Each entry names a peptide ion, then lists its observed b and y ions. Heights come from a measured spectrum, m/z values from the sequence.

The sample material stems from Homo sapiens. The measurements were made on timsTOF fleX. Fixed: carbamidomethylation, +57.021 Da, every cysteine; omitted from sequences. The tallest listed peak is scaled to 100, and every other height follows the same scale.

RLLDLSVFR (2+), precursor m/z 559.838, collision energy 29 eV
383.2765 / 52 [b3]
498.3035 / 79 [b4]
508.2878 / 97 [y4]
611.3875 / 56 [b5]
621.3719 / 100 [y5]
698.4196 / 46 [b6]
797.4880 / 58 [b7]
849.4828 / 98 [y7]
944.5564 / 60 [b8]
962.5670 / 35 [y8]

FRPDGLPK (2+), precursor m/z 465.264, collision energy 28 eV
244.1656 / 34 [y2]
304.1768 / 15 [b2]
357.2496 / 9 [y3]
414.2711 / 7 [y4]
516.2565 / 17 [b4]
573.2780 / 31 [b5]
626.3508 / 18 [y6]
686.3621 / 100 [b6]
782.4519 / 10 [y7]

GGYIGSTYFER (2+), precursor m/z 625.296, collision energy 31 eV
278.1135 / 23 [b3]
391.1976 / 31 [b4]
451.2299 / 31 [y3]
614.2933 / 44 [y4]
715.3409 / 31 [y5]
802.3730 / 48 [y6]
859.3945 / 100 [y7]
972.4785 / 46 [y8]

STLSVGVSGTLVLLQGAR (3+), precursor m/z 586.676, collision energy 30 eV
431.2361 / 91 [y4]
544.3202 / 76 [y5]
657.4042 / 100 [y6]
756.4727 / 76 [y7]
869.5567 / 66 [y8]
1214.6991 / 21 [b13]

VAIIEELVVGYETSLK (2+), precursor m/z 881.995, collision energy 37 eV
284.1969 / 58 [b3]
448.2766 / 26 [y4]
577.3192 / 75 [y5]
655.3661 / 78 [b6]
740.3825 / 100 [y6]
768.4502 / 73 [b7]
797.4039 / 43 [y7]
867.5186 / 65 [b8]
896.4724 / 25 [y8]
966.5870 / 60 [b9]
995.5408 / 57 [y9]

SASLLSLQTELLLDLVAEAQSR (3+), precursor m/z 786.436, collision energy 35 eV
246.1084 / 31 [b3]
262.1510 / 61 [y2]
359.1925 / 27 [b4]
390.2096 / 26 [y3]
461.2467 / 25 [y4]
472.2766 / 33 [b5]
551.2986 / 31 [y10^2+]
559.3086 / 31 [b6]
590.2892 / 46 [y5]
607.8406 / 27 [y11^2+]
661.3264 / 72 [y6]
664.3826 / 44 [y12^2+]
672.3926 / 18 [b7]
728.9039 / 36 [y13^2+]
760.3948 / 100 [y7]
800.4512 / 28 [b8]
873.4789 / 19 [y8]
899.9991 / 28 [y16^2+]
988.5058 / 33 [y9]
1000.0571 / 25 [y18^2+]
1030.5415 / 22 [b10]
1056.5991 / 9 [y19^2+]
1100.1152 / 15 [y20^2+]
1101.5898 / 15 [y10]
1143.6256 / 25 [b11]
1214.6740 / 35 [y11]
1256.7096 / 20 [b12]
1484.8207 / 4 [b14]

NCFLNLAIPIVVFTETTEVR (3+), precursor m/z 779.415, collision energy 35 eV
274.1874 / 19 [y2]
275.0808 / 52 [b2]
403.2299 / 31 [y3]
422.1493 / 26 [b3]
491.7456 / 52 [y8^2+]
504.2776 / 39 [y4]
535.2333 / 23 [b4]
605.3253 / 39 [y5]
649.2762 / 34 [b5]
695.8824 / 15 [y12^2+]
734.3679 / 46 [y6]
752.4245 / 30 [y13^2+]
762.3604 / 48 [b6]
787.9431 / 21 [y14^2+]
833.3975 / 36 [b7]
835.4156 / 100 [y7]
946.4815 / 61 [b8]
982.4840 / 51 [y8]
1081.5524 / 46 [y9]
1156.6183 / 27 [b10]
1180.6208 / 27 [y10]
1255.6868 / 26 [b11]
1293.7050 / 29 [y11]
1354.7551 / 28 [b12]
1390.7577 / 12 [y12]

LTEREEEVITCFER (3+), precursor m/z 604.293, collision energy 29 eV
413.1998 / 88 [y6^2+]
611.2606 / 96 [y4]
712.3083 / 100 [y5]
734.3484 / 62 [y11^2+]
758.3679 / 47 [b6]
825.3923 / 56 [y6]
849.3936 / 79 [y13^2+]
887.4105 / 49 [b7]
986.4789 / 78 [b8]
1099.5630 / 61 [b9]

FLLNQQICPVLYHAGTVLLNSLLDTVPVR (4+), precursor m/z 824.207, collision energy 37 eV
371.2401 / 15 [y3]
374.2438 / 11 [b3]
400.2372 / 10 [y7^2+]
456.7793 / 19 [y8^2+]
470.3085 / 23 [y4]
488.2867 / 7 [b4]
571.3562 / 28 [y5]
613.8588 / 17 [y11^2+]
616.3453 / 10 [b5]
686.3832 / 63 [y6]
744.4039 / 15 [b6]
799.4672 / 100 [y7]
813.9267 / 13 [b13^2+]
857.4880 / 7 [b7]
912.5513 / 17 [y8]
928.4798 / 13 [b16^2+]
978.0140 / 12 [b17^2+]
984.5493 / 14 [y18^2+]
999.5833 / 8 [y9]
1017.5186 / 7 [b8]
1034.5560 / 13 [b18^2+]
1091.0981 / 18 [b19^2+]
1113.6262 / 14 [y10]
1114.5714 / 2 [b9]
1148.1195 / 6 [b20^2+]
1191.6356 / 12 [b21^2+]
1248.1776 / 11 [b22^2+]
1326.7239 / 7 [b11]

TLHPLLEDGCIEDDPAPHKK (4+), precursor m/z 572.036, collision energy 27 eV
275.2078 / 53 [y2]
352.1979 / 40 [b3]
396.7218 / 44 [y7^2+]
509.3195 / 37 [y4]
518.7565 / 75 [y9^2+]
562.3348 / 47 [b5]
575.2986 / 91 [y10^2+]
655.3139 / 100 [y11^2+]
675.4188 / 48 [b6]
677.4093 / 55 [y6]
683.8246 / 66 [y12^2+]
741.3381 / 64 [y13^2+]
804.4614 / 24 [b7]
805.8594 / 72 [y14^2+]
907.4632 / 28 [y8]
919.4883 / 51 [b8]
976.5098 / 8 [b9]
1378.6671 / 28 [b12]

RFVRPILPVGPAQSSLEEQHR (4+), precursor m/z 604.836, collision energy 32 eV
280.1768 / 31 [b4^2+]
312.1779 / 23 [y2]
406.2065 / 24 [y6^2+]
440.2365 / 14 [y3]
441.7873 / 18 [b7^2+]
449.7225 / 57 [y7^2+]
490.3136 / 68 [b8^2+]
493.2385 / 12 [y8^2+]
539.8478 / 24 [b9^2+]
557.2678 / 24 [y9^2+]
568.3586 / 100 [b10^2+]
569.2791 / 36 [y4]
616.8849 / 24 [b11^2+]
652.4035 / 41 [b12^2+]
656.3991 / 21 [b5]
698.3217 / 32 [y5]
716.4328 / 31 [b13^2+]
759.9488 / 26 [b14^2+]
803.4648 / 19 [b15^2+]
811.4057 / 34 [y6]
860.0068 / 55 [b16^2+]
882.5672 / 16 [b7]
898.4377 / 22 [y7]
985.4697 / 26 [y8]
1113.5283 / 9 [y9]
1184.5654 / 7 [y10]